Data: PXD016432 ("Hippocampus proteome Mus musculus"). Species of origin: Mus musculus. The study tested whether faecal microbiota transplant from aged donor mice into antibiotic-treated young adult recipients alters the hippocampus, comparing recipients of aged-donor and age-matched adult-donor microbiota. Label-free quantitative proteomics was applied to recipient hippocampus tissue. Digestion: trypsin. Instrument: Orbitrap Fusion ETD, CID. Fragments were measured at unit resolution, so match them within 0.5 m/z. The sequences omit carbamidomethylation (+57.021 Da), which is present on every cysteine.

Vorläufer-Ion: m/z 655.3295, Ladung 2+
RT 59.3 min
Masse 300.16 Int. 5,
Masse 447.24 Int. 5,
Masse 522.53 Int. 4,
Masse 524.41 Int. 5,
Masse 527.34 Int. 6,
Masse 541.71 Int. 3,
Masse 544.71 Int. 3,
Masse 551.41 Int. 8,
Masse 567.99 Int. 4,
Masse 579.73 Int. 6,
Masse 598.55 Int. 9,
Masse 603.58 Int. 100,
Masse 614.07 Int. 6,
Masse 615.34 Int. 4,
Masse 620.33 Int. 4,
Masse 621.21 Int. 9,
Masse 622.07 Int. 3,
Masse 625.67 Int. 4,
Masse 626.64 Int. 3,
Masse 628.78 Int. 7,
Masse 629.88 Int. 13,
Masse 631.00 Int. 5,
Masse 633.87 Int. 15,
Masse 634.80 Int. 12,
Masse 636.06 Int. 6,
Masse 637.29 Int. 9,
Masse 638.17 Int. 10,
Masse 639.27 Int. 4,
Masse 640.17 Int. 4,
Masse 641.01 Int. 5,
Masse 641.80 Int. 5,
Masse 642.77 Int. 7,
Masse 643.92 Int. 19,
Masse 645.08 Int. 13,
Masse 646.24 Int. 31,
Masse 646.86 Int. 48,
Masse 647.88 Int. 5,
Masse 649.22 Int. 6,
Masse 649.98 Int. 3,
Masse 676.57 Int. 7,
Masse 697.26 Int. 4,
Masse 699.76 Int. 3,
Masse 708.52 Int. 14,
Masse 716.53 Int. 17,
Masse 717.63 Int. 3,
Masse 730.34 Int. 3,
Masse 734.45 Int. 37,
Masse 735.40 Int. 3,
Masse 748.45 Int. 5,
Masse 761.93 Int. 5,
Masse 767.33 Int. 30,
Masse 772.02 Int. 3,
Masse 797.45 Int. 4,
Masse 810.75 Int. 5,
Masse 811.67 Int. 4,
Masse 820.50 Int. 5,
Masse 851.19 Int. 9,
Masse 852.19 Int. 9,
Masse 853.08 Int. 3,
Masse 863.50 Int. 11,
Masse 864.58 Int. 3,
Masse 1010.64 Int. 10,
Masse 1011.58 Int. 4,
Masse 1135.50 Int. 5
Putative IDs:
1. (+43.01)-AGGAFDPYTLVR - fairly high, 85%
2. another sequence or form - very low, 15%
Mods: carbamylation on the N-terminus
Elemental formula: C59H88N16O18
Error: -1.4 ppm
Share of listed intensity explained: 14%
Protein match: Synaptogyrin-1 (Syngr1, O55100)
Position in protein: 11-22
Order taken from the database: G2-A4, P7-V11
Assignments: 748.45 is y(6); 863.50 is y(7); 1010.64 is y(8); 598.55 is y(11)^2; 300.16 is b(4); 447.24 is b(5); 1135.50 is b(11); 730.34 is y(6)-18; 646.24 is precursor-18^2; 864.58 is y(7) isotope; 1011.58 is y(8) isotope